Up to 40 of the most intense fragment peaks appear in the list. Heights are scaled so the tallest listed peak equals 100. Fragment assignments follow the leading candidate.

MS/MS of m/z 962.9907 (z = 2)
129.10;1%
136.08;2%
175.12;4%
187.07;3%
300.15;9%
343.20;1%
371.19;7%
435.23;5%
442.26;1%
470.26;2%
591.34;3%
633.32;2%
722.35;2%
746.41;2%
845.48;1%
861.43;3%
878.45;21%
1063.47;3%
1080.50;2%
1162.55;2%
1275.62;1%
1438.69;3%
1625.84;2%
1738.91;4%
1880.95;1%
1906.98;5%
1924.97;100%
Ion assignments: no ion series assigned
Top candidate: unassigned

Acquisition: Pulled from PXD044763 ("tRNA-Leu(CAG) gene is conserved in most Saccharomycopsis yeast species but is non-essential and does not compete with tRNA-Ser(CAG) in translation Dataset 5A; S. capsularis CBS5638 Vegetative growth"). Organism: Saccharomycopsis capsularis. Sample details: strain: CBS5638; material: cells; time: 3 days (vegetative growth); medium: YPD agar. Protein cleavage by trypsin. Instrument of acquisition: Q Exactive. The peak lists were processed by MaxQuant, which moves fragments of known charge to their 1+ m/z.